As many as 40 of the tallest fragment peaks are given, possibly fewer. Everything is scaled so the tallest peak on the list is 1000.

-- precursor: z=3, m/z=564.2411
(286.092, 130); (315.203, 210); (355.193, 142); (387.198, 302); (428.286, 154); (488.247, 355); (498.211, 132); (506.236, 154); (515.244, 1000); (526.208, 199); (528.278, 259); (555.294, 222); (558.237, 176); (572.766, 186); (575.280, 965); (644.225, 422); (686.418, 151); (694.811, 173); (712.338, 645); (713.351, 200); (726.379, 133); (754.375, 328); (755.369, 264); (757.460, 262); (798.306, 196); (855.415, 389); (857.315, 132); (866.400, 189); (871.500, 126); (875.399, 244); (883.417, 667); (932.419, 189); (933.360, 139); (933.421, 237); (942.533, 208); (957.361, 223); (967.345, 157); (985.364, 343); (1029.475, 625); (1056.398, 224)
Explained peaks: 387.198 (y(3)+); 488.247 (y(4)+); 506.236 (y(9)-H2O++); 515.244 (y(9)++); 558.237 (parent-H2O+++); 575.280 (y(5)+); 644.225 (b(5)-H2O+); 694.811 (y(12)++); 712.338 (y(6)+); 798.306 (b(7)-H2O+); 875.399 (y(7)+); 932.419 (y(8)+); 1029.475 (y(9)+)
Peptide call: QC(pam)AC(pam)NPGYHSTPDR
Reliability: 0.99
Modified residues: propionamide on C2 and propionamide on C4 | Molecular formula: C68H103N23O24S2 | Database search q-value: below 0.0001 | Organism: Homo sapiens | Observed mass: 1689.701 Da | Order not shown by the fragments: Q1-C2, A3-N5, P12-R14

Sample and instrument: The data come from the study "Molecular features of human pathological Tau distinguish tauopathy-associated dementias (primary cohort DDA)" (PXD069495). Sampled organism(s): Homo sapiens. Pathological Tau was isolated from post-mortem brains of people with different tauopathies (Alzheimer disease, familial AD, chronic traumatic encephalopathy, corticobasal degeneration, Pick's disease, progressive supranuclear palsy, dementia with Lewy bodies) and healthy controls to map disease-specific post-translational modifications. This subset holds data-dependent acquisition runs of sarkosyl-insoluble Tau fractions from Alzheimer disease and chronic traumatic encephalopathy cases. Recorded for this sample: material: cerebral cortex; clinical group: Alzheimer disease; extract: sarkosyl-insoluble fraction. The proteins were cleaved with trypsin. The peptides were measured on timsTOF Pro.